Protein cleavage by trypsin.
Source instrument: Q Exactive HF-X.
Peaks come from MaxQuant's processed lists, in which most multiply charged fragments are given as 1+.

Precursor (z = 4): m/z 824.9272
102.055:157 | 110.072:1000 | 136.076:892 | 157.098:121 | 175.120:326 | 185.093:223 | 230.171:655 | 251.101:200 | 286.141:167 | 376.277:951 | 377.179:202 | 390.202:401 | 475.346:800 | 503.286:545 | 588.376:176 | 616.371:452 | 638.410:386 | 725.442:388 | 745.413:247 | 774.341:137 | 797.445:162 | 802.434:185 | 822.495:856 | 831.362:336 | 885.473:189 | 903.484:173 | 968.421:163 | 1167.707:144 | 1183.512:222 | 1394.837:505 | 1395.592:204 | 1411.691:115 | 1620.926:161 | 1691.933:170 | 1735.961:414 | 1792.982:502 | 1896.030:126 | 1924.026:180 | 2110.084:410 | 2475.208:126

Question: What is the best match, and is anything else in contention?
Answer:
1) TPLRDK[+229.1629]LNINPEDGMADYSDPSYVK[+229.1629] [high]

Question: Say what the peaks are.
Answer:
376.277,y1
475.346,y2
638.410,y3
725.442,y4
822.495,y5
1167.707,b8
1394.837,b10
1620.926,b12
1735.961,b13
1792.982,b14
1924.026,b15
2110.084,b17
2475.208,b20
1411.691,b23^2
1896.030,a15
157.098,int(PS-CO)
185.093,int(PS)
251.101,int(YS)
102.055,imm(E)
136.076,imm(Y)
230.171,whole tag

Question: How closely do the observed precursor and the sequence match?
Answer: Theoretical m/z = 824.9273, thus error = -0.1 ppm.

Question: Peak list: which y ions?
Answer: y1, y2, y3, y4 and y5.

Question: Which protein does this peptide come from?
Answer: Cell division cycle 5-like protein (CDC5L, Q99459), residues 442 to 466.